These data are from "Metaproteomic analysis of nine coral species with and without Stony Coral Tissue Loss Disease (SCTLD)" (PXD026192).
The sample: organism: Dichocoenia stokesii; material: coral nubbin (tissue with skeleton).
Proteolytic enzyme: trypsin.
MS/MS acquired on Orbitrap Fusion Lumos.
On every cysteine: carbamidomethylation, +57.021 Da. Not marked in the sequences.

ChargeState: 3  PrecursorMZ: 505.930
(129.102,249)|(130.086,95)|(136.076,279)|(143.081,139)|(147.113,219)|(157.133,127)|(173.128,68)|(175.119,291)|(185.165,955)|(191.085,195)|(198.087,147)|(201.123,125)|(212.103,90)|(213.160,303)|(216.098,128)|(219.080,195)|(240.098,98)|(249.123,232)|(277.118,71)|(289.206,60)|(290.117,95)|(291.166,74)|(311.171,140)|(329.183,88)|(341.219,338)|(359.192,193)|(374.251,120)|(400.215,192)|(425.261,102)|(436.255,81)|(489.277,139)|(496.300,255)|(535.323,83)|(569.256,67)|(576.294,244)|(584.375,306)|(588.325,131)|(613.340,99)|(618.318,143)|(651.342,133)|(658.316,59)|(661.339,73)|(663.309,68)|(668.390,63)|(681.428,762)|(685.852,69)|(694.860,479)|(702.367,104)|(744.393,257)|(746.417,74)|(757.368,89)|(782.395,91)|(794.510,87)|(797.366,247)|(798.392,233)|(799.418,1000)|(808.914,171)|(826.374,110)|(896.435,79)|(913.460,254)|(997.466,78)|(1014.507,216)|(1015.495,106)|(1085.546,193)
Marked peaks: y6 (799.418) | a2 (185.165) | b2 (213.160) | y1 (175.119) | Y immonium (136.076) | y7 (913.460) | y8 (1014.507) | y9 (1085.546) | y6 2+ (400.215) | y4 (588.325) | y5 (702.367) | y3 (425.261) | internal-SMA (290.117) | y6-NH3 (782.395) | y7-NH3 (896.435)
Sequences that fit:
- VLSMATNPNYLHR	99%
Monoisotopic mass: 1514.7664 Da
Explained intensity: 36%
Cleavages seen: 9 of 12
Precursor neutral mass: 1514.768 Da
Order not shown by the fragments: V1-L2, S3-M4, L11-H12